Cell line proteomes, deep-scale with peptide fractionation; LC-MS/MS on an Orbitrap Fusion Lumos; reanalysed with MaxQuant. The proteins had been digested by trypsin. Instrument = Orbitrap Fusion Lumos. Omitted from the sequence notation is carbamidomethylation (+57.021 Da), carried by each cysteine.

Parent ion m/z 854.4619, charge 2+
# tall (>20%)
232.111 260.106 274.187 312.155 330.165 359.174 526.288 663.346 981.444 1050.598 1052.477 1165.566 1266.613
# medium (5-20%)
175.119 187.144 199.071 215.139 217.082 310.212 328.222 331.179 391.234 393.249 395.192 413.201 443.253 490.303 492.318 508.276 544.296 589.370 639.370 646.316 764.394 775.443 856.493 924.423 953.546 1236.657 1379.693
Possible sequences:
  CVVLGEPPPVVVWEK: 90%
Modified residues: only the fixed ones; Molecular formula: C80H126N18O21S; Calculated mass: 1706.9066 Da; Share of listed intensity explained: 30%; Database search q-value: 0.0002; Order not fixed by the main ion series: C1-V2, G5-E6, P9-K15
Peak annotations:
- a2, 232.111
- b2, 260.106
- a3, 331.179
- b3, 359.174
- int PPPV, 391.234
- int PPVV, 393.249
- int PPPVV, 490.303
- int PPVVV, 492.318
- int PPPVVV, 589.370
- y7, 856.493
- y8, 953.546
- y9, 1050.598
- y11, 1236.657